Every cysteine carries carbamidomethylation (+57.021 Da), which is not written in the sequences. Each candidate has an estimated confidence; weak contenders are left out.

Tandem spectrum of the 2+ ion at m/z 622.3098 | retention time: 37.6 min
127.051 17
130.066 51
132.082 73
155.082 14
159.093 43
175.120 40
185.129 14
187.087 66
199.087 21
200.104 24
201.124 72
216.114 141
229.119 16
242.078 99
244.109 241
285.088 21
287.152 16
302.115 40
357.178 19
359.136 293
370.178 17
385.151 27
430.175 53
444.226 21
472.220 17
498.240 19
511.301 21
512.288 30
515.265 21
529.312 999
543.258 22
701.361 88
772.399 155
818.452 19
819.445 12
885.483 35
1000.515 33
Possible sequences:
- GWDIAGDPGSIR 0.99
Modifications: none
Molecular formula: C54H82N16O18
Monoisotopic mass: 1242.5993 Da
Share of listed intensity explained: 82%
Bond coverage: 6 of 11
Organism: Homo sapiens
Order taken from the database: G1-W2, G6-D7, P8-I11
Fragment assignments: y1 at 175.12; y5 at 529.31; y7 at 701.36; y8 at 772.40; y9 at 885.48; y10 at 1000.52; b2 at 244.11; b3 at 359.14; b4 at 472.22; b5 at 543.26; y5-H2O at 511.30; y5-NH3 at 512.29; a2 at 216.11; a4 at 444.23; a5 at 515.27; int PG at 155.08; int IA at 185.13; int SI at 201.12; int DI at 229.12; int WD at 302.12; int DIAG at 357.18; immonium W at 159.09

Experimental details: The material is from Homo sapiens. Fragmented using HCD.